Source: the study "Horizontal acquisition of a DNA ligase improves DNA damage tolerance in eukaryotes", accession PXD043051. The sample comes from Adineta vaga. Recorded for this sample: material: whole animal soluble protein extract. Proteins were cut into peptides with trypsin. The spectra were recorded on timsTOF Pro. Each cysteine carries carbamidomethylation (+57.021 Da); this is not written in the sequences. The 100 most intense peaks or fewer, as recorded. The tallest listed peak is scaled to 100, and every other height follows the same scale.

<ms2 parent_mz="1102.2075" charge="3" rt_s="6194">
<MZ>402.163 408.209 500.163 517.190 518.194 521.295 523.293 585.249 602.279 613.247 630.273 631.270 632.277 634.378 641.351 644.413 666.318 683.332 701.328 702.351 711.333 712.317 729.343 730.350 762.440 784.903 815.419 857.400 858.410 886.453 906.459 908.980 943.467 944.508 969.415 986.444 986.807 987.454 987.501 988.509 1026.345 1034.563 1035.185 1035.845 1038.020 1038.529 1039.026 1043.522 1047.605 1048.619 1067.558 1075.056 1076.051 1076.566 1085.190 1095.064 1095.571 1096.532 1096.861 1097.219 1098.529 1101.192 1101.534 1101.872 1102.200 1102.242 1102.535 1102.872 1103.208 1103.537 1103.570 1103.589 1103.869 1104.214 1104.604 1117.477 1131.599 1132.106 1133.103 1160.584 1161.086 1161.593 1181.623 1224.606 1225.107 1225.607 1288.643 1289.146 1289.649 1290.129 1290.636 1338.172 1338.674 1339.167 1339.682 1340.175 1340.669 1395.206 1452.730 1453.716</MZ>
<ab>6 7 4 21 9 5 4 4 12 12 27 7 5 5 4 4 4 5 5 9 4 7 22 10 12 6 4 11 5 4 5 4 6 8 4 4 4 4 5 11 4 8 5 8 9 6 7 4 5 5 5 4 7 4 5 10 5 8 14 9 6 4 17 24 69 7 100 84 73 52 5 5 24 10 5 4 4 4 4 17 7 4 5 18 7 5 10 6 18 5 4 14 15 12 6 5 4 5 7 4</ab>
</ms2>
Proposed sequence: SNAEDIVQEMLTYLETADYTIREEMVLK (0.90)
Formula: C143H230N34O51S2; Calculated monoisotopic mass: 3303.5891 Da; Error: +3.5 ppm; Explained intensity: 58%; Backbone bonds with an ion: 12 of 27; Observed mass: 3303.601 Da; Residues the ladder does not order: S1-N2, A3-E4, Y13-E15, T16-D18, Y19-K28
Assignments: precursor+++ isotope (1102.535); precursor+++ 2nd isotope (1102.872); precursor+++ 3rd isotope (1103.208); precursor+++ (1102.200); b6+ (630.273); b7+ (729.343); b5+ (517.190); y20++ (1224.606); y22++ isotope (1338.674); precursor-NH3+++ isotope (1096.861); y22++ (1338.172); y22++ 2nd isotope (1339.167); b6-NH3+ (613.247); a6+ (602.279); b8+ (857.400); b7+ isotope (730.350); y21++ (1288.643); y17++ (1038.020); b5+ isotope (518.194); precursor-NH3+++ (1096.532); b7-NH3+ (712.317); y20++ isotope (1225.107); y17++ 2nd isotope (1039.026); b4+ (402.163); y13++ (784.903); y21++ isotope (1289.146); y17++ isotope (1038.529); b8+ isotope (858.410); y16++ (987.501); y20++ 2nd isotope (1225.607); y26+++ (1035.185); b10+ (1117.477); b7-H2O+ (711.333); b9+ (986.444); b9-NH3+ (969.415); y10++ (641.351); b5-NH3+ (500.163); b9+ isotope (987.454)
Apparently also in the isolation window: EIEDTILEVLSSSAGNLLENETAIQILSSSK, 3+, precursor 1101.91. Ions: y4+ (408.209); y5+ (521.295); y6+ (634.378); y7+ (762.440); b8+ (943.467); y10+ (1047.605)